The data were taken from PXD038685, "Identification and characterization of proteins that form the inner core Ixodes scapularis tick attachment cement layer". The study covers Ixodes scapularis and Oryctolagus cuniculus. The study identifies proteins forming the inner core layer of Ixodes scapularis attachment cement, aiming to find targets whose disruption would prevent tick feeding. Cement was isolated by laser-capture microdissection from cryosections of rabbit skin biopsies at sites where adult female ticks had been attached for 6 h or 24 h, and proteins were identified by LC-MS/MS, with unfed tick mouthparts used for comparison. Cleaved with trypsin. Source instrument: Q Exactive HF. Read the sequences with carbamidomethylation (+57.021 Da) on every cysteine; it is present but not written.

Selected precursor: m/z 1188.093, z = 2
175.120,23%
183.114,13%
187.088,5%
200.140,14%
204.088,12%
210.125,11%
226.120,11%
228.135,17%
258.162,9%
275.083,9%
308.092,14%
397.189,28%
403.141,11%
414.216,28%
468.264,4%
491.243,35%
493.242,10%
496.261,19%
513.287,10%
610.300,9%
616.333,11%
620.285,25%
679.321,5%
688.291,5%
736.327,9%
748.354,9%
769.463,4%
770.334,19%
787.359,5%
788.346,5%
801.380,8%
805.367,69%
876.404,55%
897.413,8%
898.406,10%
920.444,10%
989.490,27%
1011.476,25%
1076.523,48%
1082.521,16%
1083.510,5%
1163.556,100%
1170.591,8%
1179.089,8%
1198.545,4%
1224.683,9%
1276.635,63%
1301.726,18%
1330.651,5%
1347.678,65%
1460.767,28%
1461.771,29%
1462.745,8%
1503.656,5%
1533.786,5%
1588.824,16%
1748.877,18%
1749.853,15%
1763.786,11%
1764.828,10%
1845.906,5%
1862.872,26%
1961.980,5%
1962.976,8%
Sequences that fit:
1. QVWVNCQLALSSLAGQEGCVR | 0.99
Formula: C100H163N31O32S2; Matched intensity: 77%; Backbone bonds with an ion: 17 of 20; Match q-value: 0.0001; Taxon: Ixodes scapularis; Residues the ladder does not order: Q1-V2, G18-V20
Peak assignments:
1163.56,y11
805.37,y7
1347.68,y13
1276.64,y12
876.40,y8
1076.52,y10
491.24,y4
1461.77,y14 13C
397.19,b3-NH3
1460.77,y14
414.22,b3
989.49,y9
620.29,y5
1011.48,b8-NH3
175.12,y1
496.26,b4-NH3
770.33,b6-NH3
1748.88,y16
228.14,b2
1588.82,y15
1082.52,b9-NH3
200.14,a2
210.13,b2-H2O
403.14,int NCQ
513.29,b4
898.41,b7-NH3
610.30,b5-NH3
748.35,y6
275.08,int NC
1179.09,prec-H2O++
897.41,b7-H2O
1962.98,y18 13C
1330.65,y13-NH3
1961.98,y18
788.35,y7-NH3
787.36,b6